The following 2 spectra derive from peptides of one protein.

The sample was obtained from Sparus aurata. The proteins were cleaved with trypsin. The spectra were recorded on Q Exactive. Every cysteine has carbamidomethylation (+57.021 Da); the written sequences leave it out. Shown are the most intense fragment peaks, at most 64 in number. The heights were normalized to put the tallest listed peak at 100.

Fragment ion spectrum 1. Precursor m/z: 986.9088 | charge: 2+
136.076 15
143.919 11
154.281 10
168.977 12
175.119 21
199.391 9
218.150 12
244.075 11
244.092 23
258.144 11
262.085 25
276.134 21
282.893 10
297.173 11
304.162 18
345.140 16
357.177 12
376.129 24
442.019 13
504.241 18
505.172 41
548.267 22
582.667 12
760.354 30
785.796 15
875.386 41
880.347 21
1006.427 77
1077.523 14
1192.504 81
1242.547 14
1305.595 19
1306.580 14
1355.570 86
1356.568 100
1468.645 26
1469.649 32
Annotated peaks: {"y1": 175.119, "y2": 304.162, "y4": 504.241, "y6": 760.354, "y7": 875.386, "y8": 1006.427, "y9": 1192.504, "y10": 1355.570, "y11": 1468.645, "b2": 262.085, "b3": 376.129, "b4": 505.172, "b2-18": 244.075, "int(NE)": 244.092, "int(TNE)": 345.140, "int(NEL)": 357.177, "immonium Y": 136.076, "y10 isotope": 1356.568, "y11 isotope": 1469.649}
Interpretation: CTNELYWMDQQAEER (firm, 99%)

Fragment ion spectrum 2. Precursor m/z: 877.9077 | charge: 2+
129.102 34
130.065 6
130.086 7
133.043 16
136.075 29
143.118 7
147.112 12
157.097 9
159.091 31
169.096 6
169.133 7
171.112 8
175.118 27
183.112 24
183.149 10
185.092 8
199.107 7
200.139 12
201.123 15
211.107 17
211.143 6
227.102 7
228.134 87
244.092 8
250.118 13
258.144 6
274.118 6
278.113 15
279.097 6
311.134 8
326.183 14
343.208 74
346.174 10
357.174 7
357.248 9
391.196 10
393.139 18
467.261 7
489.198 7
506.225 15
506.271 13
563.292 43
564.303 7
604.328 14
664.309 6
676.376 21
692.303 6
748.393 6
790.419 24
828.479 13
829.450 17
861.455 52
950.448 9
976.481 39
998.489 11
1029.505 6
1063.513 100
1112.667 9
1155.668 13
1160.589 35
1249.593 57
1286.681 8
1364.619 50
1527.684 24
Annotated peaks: {"y1": 175.118, "y3": 343.208, "y4": 506.271, "y5": 563.292, "y6": 676.376, "y7": 790.419, "y8": 861.455, "y9": 976.481, "y10": 1063.513, "y11": 1249.593, "y12": 1364.619, "y13": 1527.684, "b2": 228.134, "b3": 391.196, "b4": 506.225, "b5": 692.303, "y3-17": 326.183, "b2-17": 211.107, "b4-17": 489.198, "a2": 200.139, "a5": 664.309, "int(LG-28)": 143.118, "int(PA)": 169.096, "int(LG)": 171.112, "int(NY-28)": 250.118, "int(WS)": 274.118, "int(NY)": 278.113, "int(YD)": 279.097, "int(NYD)": 393.139, "immonium Y": 136.075, "immonium W": 159.091}
Interpretation: LNYDWSDANLGYPAR (firm, 99%)

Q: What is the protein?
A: Periplakin (PPL, A0A671V0I1).